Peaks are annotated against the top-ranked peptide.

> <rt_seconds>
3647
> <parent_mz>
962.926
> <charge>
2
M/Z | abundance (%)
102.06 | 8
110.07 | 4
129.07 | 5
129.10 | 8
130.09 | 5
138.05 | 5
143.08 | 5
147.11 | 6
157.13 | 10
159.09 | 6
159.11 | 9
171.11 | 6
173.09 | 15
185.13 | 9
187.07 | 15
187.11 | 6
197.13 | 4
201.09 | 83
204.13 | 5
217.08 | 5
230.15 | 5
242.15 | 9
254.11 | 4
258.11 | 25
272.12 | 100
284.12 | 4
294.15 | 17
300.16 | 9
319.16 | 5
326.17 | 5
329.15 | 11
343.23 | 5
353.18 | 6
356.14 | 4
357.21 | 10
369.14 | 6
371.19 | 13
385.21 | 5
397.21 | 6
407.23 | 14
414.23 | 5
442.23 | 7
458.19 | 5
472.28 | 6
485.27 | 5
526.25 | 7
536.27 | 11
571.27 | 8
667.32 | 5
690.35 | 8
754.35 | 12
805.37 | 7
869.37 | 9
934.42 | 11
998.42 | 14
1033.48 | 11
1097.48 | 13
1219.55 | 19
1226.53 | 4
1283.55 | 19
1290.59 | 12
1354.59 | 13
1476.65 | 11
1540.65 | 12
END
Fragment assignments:
y1	147.11
y2	294.15
y3	407.23
y4	536.27
y5	667.32
y6	754.35
y7	869.37
y8	998.42
y9	1097.48
y10	1226.53
y11	1283.55
y12	1354.59
y14	1540.65
b2	201.09
b3	272.12
b5	442.23
b6	571.27
y1-H2O	129.10
y1-NH3	130.09
y2-CH4SO	230.15
y3-CH4SO	343.23
y4-CH4SO	472.28
y6-CH4SO	690.35
y7-CH4SO	805.37
y8-CH4SO	934.42
y9-CH4SO	1033.48
y11-CH4SO	1219.55
y12-CH4SO	1290.59
y14-CH4SO	1476.65
b3-H2O	254.11
a2	173.09
a5	414.23
internal-AG	129.07
internal-AL-CO	157.13
internal-LG	171.11
internal-AL	185.13
internal-GE	187.07
internal-ALG	242.15
internal-GEA	258.11
internal-LGE	300.16
internal-EALG	371.19
immonium E	102.06
Candidate peptides:
1. AEALGEAGEVEDSMELM(ox)K (99%)
Elemental formula: C78H129N19O33S2
Intensity explained: 82%
Cleavages seen: 16 of 17
Species: Drosophila melanogaster

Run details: Organism of origin: Drosophila melanogaster. Digestion: trypsin. These are HCD spectra acquired on Q Exactive.